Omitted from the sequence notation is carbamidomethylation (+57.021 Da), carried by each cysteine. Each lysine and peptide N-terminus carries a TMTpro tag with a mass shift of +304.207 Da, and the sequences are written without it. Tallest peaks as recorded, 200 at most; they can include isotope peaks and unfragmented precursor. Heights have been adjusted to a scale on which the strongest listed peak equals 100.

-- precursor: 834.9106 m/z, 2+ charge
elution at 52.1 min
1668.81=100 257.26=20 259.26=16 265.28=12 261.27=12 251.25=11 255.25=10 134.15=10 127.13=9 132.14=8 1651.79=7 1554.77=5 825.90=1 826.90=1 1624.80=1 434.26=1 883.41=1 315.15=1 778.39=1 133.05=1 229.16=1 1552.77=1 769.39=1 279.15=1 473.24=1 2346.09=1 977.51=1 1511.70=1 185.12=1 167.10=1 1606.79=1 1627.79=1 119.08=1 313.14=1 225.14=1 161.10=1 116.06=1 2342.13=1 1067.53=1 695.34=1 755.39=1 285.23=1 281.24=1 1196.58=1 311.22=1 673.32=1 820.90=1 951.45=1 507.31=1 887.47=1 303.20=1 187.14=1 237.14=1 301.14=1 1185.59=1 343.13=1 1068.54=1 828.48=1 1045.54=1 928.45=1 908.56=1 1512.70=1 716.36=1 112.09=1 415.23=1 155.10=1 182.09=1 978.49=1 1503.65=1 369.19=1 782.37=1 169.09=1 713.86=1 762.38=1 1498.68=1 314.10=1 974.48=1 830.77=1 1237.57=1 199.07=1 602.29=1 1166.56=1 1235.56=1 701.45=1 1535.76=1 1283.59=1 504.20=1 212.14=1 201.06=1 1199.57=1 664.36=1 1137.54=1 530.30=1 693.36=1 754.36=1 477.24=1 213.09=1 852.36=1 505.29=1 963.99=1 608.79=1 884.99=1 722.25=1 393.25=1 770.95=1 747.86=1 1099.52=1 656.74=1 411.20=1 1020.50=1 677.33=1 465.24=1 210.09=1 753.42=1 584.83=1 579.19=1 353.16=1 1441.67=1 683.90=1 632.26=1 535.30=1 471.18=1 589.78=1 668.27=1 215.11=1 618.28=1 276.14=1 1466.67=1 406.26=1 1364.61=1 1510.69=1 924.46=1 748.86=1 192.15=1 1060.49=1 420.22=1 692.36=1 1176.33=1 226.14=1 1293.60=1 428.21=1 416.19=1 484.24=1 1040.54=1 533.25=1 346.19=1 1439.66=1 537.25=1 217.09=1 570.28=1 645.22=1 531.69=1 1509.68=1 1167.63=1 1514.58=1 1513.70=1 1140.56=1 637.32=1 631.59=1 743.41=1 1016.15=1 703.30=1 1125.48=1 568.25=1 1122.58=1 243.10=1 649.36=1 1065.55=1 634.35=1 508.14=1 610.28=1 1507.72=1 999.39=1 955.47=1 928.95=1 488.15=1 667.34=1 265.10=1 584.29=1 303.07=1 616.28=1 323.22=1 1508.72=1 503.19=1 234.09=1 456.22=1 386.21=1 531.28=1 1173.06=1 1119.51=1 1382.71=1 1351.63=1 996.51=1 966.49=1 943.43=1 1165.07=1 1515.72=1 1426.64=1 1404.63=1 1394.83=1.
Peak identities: 386.21 y3+, 473.24 y4+, 602.29 y5+, 673.32 y6+, 887.47 y8+, 974.48 y9+, 1235.56 y11+, 618.28 y11++, 434.26 b1+, 535.30 b2+, 695.34 b3+, 782.37 b4+, 883.41 b5+, 996.51 b6+, 1067.53 b7+, 1196.58 b8+, 1283.59 b9+, 369.19 y3-NH3+, 456.22 y4-NH3+, 584.29 y5-H2O+, 769.39 y7-NH3+, 677.33 b3-H2O+, 978.49 b6-H2O+, 406.26 a1+, 507.31 a2+, 667.34 a3+, 825.90 prec-H2O++, 1668.81 prec+, 127.13 reporter ion, 132.14 reporter ion, 134.15 reporter ion, 1068.54 b7+ iso1
Leading candidate: ETCSTLAESPRN - 60% / another sequence or form - 40%

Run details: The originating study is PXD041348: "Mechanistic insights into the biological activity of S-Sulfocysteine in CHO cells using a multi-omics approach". The biological source of the sample is Cricetulus griseus. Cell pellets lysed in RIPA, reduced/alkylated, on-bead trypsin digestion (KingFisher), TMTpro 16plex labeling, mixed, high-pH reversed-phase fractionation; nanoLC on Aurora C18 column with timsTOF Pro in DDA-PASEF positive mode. Proteins were proteolysed with trypsin. What were the spectra measured on? timsTOF Pro.